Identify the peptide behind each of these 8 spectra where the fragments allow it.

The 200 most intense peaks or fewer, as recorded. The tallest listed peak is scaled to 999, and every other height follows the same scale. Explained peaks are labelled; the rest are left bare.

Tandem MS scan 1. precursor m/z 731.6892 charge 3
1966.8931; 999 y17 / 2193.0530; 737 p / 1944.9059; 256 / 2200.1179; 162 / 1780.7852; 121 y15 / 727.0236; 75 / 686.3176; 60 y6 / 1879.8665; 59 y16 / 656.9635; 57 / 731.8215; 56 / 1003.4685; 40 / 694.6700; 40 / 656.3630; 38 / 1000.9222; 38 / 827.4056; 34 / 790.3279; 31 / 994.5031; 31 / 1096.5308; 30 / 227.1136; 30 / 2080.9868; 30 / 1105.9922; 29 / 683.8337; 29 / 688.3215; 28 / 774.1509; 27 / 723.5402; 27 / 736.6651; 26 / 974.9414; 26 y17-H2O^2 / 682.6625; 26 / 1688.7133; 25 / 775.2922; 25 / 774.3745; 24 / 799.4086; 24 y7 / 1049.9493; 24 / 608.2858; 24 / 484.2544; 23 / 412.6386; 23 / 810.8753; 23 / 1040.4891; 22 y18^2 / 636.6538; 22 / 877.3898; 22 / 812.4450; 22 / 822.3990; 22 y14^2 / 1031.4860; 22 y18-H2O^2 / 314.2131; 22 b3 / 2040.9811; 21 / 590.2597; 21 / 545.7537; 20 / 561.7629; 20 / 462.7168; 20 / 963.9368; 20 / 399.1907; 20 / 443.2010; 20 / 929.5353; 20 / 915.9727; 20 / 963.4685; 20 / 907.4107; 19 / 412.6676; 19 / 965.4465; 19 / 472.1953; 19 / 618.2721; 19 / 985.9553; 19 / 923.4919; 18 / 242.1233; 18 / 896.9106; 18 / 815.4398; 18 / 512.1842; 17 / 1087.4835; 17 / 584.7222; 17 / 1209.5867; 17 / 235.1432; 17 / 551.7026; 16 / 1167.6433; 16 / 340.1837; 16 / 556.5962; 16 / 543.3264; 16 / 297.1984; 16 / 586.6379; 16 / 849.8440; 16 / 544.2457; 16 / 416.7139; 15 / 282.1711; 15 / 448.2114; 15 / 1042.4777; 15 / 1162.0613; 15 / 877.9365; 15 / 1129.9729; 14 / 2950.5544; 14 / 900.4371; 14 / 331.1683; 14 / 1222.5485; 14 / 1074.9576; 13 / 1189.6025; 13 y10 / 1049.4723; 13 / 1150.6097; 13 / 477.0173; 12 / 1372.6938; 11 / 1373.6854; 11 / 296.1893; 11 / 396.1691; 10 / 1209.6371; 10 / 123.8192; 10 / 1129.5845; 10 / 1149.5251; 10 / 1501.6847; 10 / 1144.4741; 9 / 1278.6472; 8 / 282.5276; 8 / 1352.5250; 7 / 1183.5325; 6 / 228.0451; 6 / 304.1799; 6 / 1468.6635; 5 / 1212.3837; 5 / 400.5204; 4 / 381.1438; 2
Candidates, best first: {"LISVDTEHSNIYLQNGPDR and a sodium ion in place of a proton (+21.982 Da), position not fixed by the fragments": 0.35}

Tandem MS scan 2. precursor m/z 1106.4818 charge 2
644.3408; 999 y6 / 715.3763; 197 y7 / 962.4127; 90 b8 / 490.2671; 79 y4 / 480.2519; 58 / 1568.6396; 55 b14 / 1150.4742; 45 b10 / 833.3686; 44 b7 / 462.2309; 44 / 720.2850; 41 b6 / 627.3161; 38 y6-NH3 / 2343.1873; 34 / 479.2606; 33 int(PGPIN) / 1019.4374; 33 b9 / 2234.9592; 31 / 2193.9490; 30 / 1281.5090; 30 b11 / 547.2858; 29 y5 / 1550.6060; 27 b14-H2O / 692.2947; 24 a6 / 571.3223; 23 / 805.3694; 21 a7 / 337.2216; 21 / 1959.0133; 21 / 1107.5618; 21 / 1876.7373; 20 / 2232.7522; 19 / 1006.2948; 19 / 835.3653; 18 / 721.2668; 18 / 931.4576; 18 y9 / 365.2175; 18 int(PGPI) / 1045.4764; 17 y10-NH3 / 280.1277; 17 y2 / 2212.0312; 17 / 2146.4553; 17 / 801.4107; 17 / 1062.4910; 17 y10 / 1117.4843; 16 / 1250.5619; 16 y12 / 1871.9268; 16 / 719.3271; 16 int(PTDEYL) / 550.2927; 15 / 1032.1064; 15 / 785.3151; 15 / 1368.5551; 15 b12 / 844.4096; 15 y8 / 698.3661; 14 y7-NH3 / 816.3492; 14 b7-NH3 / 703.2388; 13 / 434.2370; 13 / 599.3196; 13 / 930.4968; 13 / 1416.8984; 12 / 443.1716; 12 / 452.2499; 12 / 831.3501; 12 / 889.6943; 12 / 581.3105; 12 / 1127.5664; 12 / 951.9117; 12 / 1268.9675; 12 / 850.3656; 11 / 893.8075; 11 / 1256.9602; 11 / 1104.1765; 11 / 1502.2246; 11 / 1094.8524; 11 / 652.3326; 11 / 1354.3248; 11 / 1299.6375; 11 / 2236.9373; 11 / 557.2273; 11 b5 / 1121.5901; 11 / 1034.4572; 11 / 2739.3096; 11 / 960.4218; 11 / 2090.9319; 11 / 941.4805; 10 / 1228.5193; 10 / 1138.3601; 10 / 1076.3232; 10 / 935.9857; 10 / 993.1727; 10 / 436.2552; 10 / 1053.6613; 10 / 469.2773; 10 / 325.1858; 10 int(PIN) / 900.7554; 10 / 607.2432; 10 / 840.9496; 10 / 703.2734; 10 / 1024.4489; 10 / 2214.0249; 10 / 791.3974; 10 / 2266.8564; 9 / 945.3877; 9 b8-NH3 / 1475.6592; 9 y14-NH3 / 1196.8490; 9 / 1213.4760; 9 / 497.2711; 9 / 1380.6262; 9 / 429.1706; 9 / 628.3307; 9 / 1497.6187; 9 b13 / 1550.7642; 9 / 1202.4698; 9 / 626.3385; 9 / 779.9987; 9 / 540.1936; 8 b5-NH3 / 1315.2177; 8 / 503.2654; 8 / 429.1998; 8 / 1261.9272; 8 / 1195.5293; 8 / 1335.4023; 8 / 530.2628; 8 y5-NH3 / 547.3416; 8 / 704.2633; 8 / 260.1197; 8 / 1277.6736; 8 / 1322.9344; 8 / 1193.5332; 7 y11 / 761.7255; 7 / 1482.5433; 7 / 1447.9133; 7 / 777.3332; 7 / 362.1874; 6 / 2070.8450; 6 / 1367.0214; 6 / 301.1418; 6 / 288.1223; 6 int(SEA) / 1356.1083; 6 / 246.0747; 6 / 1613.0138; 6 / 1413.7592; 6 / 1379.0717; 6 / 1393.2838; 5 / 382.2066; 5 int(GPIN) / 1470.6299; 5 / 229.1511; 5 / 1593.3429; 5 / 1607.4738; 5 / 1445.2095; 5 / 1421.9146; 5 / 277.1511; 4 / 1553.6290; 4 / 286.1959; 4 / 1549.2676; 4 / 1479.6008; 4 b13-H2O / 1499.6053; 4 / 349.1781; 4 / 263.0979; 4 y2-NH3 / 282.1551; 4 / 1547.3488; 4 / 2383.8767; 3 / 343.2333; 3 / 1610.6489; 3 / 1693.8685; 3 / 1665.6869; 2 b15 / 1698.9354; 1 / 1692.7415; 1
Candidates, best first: {"NPTDEYLEGMMSEAPGPINF": 0.99}
Elemental formula: C96H142N22O34S2
Precursor mass error: -0.4 ppm
Taxon: Homo sapiens
Order not shown by the fragments: N1-E5, P17-I18, N19-F20

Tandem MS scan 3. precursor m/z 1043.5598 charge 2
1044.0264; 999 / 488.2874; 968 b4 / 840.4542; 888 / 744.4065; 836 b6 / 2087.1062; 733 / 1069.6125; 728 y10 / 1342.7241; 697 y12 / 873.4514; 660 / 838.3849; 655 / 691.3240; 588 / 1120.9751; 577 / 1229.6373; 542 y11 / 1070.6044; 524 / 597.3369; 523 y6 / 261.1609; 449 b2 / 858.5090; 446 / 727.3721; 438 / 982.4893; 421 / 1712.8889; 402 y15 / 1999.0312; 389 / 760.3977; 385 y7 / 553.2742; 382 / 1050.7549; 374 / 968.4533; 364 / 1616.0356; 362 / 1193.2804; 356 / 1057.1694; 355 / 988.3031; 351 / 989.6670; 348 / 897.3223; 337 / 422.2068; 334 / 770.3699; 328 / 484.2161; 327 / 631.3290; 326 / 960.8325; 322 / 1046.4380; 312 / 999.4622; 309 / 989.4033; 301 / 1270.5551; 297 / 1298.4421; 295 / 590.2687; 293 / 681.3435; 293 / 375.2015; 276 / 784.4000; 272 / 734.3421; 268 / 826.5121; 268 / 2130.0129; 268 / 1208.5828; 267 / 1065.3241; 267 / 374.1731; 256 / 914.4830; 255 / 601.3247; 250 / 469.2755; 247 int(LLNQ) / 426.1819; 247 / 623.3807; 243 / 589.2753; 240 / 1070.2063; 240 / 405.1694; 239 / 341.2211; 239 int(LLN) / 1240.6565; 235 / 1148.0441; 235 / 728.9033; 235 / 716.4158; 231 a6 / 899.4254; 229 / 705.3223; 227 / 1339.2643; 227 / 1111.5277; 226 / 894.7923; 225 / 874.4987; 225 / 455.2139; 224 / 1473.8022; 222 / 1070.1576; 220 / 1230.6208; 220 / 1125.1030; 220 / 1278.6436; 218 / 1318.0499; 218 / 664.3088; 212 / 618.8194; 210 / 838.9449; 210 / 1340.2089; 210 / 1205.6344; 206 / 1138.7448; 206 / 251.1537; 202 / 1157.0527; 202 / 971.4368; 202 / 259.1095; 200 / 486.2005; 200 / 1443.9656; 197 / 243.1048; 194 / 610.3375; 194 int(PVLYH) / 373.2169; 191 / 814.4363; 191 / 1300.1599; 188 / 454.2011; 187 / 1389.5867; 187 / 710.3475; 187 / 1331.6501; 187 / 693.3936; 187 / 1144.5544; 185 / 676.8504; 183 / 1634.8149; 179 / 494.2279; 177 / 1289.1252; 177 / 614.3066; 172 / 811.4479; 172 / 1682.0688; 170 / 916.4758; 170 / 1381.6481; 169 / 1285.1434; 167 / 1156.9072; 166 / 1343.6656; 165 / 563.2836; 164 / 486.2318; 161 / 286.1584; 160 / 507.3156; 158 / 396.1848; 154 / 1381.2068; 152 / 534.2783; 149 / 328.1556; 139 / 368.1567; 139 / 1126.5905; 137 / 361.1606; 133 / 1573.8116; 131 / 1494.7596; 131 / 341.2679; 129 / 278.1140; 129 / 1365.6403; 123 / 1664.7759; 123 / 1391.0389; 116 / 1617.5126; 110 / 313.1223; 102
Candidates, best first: {"FLLNQQIC(+57.02)PVLYHAGTVL": 0.90}
Elemental formula: C97H152N24O25S
Precursor mass error: -1.5 ppm
Taxon: Homo sapiens
Order not shown by the fragments: F1-L2, P9-L11, H13-L18

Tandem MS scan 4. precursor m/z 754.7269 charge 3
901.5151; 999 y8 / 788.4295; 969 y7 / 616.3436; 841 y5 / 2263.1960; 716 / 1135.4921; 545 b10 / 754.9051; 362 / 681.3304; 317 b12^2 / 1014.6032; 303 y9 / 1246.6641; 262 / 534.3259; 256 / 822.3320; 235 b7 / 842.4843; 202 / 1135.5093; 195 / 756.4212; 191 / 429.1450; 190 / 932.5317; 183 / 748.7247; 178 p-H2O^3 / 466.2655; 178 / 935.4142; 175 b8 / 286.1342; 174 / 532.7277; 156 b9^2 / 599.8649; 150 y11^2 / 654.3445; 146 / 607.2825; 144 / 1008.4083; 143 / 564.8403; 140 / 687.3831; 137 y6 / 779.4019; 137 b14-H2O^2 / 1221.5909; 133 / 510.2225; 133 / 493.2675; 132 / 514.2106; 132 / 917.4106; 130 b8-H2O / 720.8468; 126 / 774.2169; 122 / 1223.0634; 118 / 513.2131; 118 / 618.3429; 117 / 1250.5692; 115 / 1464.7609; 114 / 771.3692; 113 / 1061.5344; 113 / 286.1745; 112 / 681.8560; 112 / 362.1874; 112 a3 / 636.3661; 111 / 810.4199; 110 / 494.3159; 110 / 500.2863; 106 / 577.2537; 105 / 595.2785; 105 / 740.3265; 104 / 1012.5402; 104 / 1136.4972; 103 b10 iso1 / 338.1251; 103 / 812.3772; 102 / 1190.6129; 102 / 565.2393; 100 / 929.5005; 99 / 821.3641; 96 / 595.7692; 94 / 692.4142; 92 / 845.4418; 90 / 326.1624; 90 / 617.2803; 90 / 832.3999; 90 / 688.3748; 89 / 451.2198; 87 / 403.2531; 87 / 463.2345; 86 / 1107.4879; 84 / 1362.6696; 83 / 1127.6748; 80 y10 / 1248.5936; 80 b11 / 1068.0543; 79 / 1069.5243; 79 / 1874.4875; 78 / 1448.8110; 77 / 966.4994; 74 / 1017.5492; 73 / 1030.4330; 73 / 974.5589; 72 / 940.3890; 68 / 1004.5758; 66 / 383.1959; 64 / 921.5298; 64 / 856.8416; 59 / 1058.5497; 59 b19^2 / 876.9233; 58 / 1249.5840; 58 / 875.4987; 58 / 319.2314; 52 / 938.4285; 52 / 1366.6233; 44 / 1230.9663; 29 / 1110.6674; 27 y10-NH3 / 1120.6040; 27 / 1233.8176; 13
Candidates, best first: {"KTC(+57.02)ESDTLEALLLTASERPK": 0.99}
Elemental formula: C95H164N26O35S
Precursor mass error: +0.7 ppm
Taxon: Homo sapiens
Order not shown by the fragments: K1-T7, S16-P19

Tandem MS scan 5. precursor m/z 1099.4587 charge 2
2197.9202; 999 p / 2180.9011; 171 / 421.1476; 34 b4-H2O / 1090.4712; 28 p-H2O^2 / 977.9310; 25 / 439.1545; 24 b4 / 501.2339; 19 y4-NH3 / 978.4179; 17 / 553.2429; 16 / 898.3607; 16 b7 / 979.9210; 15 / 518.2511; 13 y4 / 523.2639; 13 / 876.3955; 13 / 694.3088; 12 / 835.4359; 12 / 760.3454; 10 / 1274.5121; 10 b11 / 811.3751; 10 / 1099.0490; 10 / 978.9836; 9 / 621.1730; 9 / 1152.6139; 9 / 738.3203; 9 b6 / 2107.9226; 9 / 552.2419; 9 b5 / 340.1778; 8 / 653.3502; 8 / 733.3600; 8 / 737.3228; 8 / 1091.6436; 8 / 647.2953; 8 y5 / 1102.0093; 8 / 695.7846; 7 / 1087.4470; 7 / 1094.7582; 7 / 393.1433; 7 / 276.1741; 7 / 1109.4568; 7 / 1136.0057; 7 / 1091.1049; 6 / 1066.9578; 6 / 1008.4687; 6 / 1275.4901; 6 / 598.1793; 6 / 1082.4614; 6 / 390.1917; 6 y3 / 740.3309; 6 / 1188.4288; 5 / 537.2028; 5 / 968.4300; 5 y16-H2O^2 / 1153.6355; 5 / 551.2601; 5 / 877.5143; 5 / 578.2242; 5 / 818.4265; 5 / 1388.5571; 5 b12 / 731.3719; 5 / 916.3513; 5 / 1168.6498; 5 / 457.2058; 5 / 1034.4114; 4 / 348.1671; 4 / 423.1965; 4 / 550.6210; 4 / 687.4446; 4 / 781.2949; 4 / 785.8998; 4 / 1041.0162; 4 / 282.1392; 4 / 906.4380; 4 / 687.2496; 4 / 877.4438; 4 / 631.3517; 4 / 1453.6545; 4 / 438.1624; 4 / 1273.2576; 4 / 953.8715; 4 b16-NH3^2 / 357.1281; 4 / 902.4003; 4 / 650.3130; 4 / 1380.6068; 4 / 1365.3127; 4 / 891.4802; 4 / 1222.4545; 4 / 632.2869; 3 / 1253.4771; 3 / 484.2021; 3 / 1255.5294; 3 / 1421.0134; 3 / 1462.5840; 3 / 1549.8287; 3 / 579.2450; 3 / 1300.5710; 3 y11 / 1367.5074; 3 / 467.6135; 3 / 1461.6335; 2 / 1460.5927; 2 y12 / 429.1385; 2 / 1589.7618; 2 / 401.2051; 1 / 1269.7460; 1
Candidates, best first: {"Q(+0.98)DGHLWC(+57.02)STTSNYEQDQK": 0.45}

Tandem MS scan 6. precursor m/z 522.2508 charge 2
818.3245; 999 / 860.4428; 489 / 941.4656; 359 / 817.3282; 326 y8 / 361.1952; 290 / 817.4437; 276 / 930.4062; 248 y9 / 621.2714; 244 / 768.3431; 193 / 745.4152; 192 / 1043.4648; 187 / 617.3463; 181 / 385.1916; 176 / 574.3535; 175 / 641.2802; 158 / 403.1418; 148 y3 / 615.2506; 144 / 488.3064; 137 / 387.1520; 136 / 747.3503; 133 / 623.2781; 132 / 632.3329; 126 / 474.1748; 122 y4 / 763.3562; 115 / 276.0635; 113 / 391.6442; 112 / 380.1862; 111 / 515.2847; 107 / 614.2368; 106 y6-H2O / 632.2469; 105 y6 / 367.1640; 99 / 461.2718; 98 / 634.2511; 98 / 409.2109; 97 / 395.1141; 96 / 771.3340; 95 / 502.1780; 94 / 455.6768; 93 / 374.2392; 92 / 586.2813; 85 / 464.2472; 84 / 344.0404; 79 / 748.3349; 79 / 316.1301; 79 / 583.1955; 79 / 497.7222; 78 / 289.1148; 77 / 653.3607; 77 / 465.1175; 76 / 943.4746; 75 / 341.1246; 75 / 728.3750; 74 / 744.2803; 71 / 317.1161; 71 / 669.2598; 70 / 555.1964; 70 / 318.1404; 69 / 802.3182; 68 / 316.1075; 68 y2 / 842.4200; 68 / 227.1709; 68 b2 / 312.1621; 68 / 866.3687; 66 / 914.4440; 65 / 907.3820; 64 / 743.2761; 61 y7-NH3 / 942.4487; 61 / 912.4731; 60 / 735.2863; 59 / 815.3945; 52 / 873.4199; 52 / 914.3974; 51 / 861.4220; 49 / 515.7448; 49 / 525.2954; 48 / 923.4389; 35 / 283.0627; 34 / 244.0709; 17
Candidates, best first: {"LLGQSAASC(+57.02)H": 0.90}
Elemental formula: C42H70N14O15S
Precursor mass error: +0.4 ppm
Taxon: Homo sapiens
Order not shown by the fragments: G3-Q4, S5-A6, C9-H10

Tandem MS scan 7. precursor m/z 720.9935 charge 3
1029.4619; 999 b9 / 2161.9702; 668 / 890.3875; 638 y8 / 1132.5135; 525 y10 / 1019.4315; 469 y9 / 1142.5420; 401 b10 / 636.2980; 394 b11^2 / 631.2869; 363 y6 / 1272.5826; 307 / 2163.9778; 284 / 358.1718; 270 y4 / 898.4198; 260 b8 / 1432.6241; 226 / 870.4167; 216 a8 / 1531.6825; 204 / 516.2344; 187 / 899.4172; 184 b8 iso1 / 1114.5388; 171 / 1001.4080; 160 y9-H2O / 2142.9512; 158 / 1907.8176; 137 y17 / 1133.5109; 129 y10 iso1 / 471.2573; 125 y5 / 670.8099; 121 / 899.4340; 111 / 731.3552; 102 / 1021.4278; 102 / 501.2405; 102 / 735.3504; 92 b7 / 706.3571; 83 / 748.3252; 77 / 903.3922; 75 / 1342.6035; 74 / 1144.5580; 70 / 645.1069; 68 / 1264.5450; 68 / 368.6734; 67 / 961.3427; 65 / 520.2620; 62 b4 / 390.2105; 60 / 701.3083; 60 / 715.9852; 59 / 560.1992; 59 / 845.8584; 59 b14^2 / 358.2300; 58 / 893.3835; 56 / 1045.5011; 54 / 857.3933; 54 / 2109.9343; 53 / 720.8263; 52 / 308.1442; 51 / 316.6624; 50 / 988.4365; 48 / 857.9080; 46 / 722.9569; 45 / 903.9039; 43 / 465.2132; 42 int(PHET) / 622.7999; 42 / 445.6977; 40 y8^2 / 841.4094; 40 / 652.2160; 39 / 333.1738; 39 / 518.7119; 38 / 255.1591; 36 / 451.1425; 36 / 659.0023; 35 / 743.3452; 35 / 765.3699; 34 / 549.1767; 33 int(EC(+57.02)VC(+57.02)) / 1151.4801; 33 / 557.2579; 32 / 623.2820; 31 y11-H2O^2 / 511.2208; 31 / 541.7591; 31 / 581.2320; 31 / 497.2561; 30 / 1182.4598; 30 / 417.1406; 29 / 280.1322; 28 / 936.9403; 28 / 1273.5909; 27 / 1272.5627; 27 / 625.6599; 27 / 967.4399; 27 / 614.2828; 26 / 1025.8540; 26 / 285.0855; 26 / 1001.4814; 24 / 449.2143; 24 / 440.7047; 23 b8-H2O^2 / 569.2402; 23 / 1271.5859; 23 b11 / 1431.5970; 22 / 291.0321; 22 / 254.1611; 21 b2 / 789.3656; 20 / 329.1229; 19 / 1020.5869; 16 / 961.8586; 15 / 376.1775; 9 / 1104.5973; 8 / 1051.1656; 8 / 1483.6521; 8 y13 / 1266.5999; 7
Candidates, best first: {"RPHETGGYMLEC(+57.02)VC(+57.02)LGN(-17.03)GK": 0.70}

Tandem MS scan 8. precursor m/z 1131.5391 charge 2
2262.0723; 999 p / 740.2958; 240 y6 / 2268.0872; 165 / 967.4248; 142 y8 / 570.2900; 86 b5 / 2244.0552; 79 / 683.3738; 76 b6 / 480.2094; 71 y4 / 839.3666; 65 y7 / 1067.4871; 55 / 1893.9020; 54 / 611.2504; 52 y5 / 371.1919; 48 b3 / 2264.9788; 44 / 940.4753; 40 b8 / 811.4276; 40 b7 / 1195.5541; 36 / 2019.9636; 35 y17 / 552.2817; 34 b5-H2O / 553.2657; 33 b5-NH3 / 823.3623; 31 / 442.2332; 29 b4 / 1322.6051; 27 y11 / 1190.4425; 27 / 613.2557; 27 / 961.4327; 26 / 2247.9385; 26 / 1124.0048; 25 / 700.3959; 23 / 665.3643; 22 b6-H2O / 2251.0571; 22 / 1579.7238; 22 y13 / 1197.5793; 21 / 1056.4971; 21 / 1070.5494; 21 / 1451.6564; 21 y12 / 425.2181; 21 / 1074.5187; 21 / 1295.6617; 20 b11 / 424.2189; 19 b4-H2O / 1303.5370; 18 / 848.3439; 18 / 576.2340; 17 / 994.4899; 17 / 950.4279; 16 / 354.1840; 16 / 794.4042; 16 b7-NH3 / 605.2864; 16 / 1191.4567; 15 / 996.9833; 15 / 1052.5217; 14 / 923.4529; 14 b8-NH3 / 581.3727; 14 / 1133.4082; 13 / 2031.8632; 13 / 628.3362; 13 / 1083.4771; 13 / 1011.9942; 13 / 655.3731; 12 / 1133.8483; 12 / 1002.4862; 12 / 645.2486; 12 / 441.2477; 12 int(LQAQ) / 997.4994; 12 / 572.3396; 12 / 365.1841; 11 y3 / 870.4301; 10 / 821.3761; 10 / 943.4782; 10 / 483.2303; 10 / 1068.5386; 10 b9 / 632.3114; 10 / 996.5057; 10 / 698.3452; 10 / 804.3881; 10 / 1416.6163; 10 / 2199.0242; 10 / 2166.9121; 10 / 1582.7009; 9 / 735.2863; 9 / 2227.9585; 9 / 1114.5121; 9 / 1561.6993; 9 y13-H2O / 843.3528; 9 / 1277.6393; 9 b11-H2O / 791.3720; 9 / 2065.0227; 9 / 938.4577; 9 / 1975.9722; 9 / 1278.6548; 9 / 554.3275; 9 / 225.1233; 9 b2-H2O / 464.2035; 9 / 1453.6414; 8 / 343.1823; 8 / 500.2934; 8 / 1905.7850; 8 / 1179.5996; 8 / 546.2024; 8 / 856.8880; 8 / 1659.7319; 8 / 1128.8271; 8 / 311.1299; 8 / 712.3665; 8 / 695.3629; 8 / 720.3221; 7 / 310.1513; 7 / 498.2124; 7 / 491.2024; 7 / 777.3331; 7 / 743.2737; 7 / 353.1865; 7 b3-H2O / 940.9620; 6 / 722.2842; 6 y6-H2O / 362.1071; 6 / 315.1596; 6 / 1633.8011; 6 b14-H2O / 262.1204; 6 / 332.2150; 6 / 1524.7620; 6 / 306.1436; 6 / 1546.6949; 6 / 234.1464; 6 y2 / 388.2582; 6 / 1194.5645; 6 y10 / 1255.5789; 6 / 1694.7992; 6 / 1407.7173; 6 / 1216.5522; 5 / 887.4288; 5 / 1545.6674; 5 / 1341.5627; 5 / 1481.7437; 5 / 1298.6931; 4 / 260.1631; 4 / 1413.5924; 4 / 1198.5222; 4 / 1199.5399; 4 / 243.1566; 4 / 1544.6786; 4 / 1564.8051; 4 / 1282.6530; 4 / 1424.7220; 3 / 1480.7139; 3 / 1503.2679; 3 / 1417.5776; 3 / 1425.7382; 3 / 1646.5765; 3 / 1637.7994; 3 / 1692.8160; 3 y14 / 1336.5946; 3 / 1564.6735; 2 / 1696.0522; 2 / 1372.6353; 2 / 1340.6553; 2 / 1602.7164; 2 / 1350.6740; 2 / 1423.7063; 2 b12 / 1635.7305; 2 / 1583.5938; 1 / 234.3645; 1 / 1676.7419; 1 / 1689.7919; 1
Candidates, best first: {"ELQAQLQEQQVQVEMDMSK": 0.99}
Elemental formula: C93H156N26O35S2
Precursor mass error: -1.4 ppm
Taxon: Homo sapiens
Order not shown by the fragments: E1-L2, Q10-V11, S18-K19

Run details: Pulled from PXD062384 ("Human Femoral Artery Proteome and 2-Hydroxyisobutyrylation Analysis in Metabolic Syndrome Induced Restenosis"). The biological material was derived from Homo sapiens. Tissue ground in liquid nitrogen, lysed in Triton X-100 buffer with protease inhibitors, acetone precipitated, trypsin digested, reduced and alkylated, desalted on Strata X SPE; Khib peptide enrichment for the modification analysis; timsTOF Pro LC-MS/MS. enzyme=trypsin. Instrument = timsTOF Pro. The peak lists were processed by MaxQuant, which moves fragments of known charge to their 1+ m/z.